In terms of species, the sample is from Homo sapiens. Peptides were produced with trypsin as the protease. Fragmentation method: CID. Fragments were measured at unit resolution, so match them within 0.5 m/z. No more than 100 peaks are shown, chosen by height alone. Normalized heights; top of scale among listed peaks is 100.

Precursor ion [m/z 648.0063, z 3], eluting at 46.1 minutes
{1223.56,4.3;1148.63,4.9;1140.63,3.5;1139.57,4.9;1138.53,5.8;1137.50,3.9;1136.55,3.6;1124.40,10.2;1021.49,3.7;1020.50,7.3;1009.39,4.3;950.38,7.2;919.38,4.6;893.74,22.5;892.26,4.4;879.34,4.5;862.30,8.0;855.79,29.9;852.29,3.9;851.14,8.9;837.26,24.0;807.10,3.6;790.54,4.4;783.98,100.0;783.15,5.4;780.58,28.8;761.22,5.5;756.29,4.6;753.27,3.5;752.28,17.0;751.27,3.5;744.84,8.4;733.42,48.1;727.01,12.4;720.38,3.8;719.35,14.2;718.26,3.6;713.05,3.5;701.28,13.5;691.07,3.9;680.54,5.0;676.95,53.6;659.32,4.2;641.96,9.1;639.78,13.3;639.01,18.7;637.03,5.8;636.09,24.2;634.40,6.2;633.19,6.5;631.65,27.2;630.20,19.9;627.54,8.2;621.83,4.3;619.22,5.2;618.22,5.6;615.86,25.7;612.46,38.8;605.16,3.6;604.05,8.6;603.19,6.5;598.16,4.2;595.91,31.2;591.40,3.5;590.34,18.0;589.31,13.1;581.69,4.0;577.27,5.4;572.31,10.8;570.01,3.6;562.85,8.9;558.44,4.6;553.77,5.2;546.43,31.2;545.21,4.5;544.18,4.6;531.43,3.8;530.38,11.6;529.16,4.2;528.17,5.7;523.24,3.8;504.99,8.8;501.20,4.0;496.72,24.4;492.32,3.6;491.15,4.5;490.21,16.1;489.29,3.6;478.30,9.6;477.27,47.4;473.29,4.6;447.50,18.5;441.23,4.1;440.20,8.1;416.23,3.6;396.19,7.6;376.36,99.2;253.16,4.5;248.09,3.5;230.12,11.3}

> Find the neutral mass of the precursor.
The value is 1940.997 Da, the product of (m/z − 1.00728) and 3.

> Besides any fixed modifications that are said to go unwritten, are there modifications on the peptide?
Yes (a TMT 6/10/11-plex tag on the N-terminus and a TMT 6/10/11-plex tag on K13).

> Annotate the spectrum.
376.36 y1, 477.27 y2, 590.34 y3, 719.35 y4, 416.23 b2, 761.22 b5, 862.30 b6, 1009.39 b7, 504.99 b7^2, 1124.40 b8, 562.85 b8^2, 1223.56 b9, 612.46 b9^2, 676.95 b10^2, 733.42 b11^2, 783.98 b12^2, 572.31 y3-H2O, 641.96 precursor-H2O^3, 478.30 y2+i, 720.38 y4+i

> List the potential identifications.
1. [+229.1629]-GEESETFDVELTK[+229.1629] (99%)